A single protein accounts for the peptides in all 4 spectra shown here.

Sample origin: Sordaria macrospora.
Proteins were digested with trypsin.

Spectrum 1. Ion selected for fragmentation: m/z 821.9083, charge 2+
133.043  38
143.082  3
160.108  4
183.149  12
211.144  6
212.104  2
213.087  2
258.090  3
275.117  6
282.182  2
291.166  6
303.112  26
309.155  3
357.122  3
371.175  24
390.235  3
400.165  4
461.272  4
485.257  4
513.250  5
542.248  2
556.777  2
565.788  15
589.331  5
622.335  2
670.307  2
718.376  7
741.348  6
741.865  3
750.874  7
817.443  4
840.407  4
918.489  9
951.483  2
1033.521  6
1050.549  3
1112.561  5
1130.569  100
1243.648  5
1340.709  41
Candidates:
#1 AAC[Carbamidomethyl]PLPDTVEQAVGSK - very strong
Interpreted peaks:
mz,ion
133.043,immonium C(cam)
143.082,b(2)
183.149,int. PL-CO
211.144,int. PL
213.087,int. PD
258.090,int. C[Carbamidomethyl]P
275.117,a(3)
291.166,y(3)
303.112,b(3)
371.175,int. C[Carbamidomethyl]PL
390.235,y(4)
400.165,b(4)
461.272,y(5)
485.257,a(5)
513.250,b(5)
542.248,int. PDTVE
556.777,y(11)-H2O 2+
565.788,y(11) 2+
589.331,y(6)
622.335,y(12) 2+
670.307,int. PDTVEQ
718.376,y(7)
741.865,y(14)-H2O 2+
750.874,y(14) 2+
817.443,y(8)
918.489,y(9)
1033.521,y(10)
1112.561,y(11)-H2O
1130.569,y(11)
1243.648,y(12)
1340.709,y(13)

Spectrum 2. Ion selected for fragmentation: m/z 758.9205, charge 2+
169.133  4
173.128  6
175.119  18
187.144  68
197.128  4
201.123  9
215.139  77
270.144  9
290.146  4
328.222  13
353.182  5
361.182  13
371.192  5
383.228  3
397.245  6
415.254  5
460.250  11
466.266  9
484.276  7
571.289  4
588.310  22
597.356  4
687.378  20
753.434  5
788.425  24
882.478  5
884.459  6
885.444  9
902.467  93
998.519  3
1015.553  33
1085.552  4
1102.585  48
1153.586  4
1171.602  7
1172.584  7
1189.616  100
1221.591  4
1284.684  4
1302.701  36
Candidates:
#1 TLLSSINTVQVADR - very strong
Interpreted peaks:
mz,ion
173.128,int. LS-CO
175.119,y(1)
187.144,a(2)
197.128,b(2)-H2O
201.123,int. LS
215.139,b(2)
290.146,y(2)
328.222,b(3)
361.182,y(3)
397.245,b(4)-H2O
415.254,b(4)
460.250,y(4)
484.276,b(5)-H2O
571.289,y(5)-NH3
588.310,y(5)
597.356,b(6)-H2O
687.378,y(6)
788.425,y(7)
884.459,y(8)-H2O
885.444,y(8)-NH3
902.467,y(8)
998.519,y(9)-NH3
1015.553,y(9)
1085.552,y(10)-NH3
1102.585,y(10)
1171.602,y(11)-H2O
1172.584,y(11)-NH3
1189.616,y(11)
1284.684,y(12)-H2O
1302.701,y(12)

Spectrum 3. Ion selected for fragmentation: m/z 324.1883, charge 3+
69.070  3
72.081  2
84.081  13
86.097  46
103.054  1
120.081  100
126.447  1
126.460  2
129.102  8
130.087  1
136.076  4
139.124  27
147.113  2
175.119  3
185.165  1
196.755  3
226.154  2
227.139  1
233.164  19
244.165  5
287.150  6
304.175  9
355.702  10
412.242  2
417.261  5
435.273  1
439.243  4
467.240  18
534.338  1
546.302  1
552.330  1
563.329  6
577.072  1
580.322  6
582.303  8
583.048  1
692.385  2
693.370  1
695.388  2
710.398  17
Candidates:
#1 FIFRYPK - very strong
Interpreted peaks:
mz,ion
84.081,immonium K-NH3
86.097,immonium L/I
120.081,immonium F
129.102,y(1)-H2O
130.087,y(1)-NH3
136.076,immonium Y
147.113,y(1)
226.154,y(2)-H2O
227.139,y(2)-NH3
233.164,a(2)
244.165,y(2)
304.175,int. FR
355.702,y(5) 2+
412.242,y(6) 2+
417.261,int. IFR
467.240,int. FRY
546.302,y(4)-NH3
563.329,y(4)
580.322,int. IFRY
693.370,y(5)-NH3
710.398,y(5)

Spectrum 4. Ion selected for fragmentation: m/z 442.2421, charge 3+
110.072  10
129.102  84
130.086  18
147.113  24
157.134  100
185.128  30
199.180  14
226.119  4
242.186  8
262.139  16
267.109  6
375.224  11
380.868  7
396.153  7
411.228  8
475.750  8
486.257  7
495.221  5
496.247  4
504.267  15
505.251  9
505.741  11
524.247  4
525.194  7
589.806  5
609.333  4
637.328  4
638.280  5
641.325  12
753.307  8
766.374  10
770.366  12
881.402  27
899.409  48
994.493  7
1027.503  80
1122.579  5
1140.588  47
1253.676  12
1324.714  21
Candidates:
#1 ALIKEEHELDK - very strong
Interpreted peaks:
mz,ion
110.072,immonium H
129.102,y(1)-H2O
130.086,y(1)-NH3
147.113,y(1)
157.134,a(2)
185.128,b(2)
242.186,int. IK
262.139,y(2)
267.109,int. EH
375.224,y(3)
380.868,y(9) 3+
396.153,int. EEH
411.228,b(7) 2+
475.750,b(8) 2+
486.257,y(4)-H2O
495.221,int. HELD
504.267,y(4)
505.251,y(8)-H2O 2+
505.741,y(8)-NH3 2+
524.247,int. KEEH
525.194,int. EEHE
589.806,b(10) 2+
641.325,y(5)
770.366,y(6)
881.402,y(7)-H2O
899.409,y(7)
1027.503,y(8)
1122.579,y(9)-H2O
1140.588,y(9)
1253.676,y(10)
1324.714,prec

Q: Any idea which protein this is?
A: Uncharacterized protein (SMACR_00634, A0A8S8ZTG5).

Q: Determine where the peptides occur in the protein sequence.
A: AACPLPDTVEQAVGSK (155-170), ALIKEEHELDK (178-188), FIFRYPK (273-279), TLLSSINTVQVADR (588-601).

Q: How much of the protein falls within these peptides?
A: That is 48 of 701 residues, so 7%.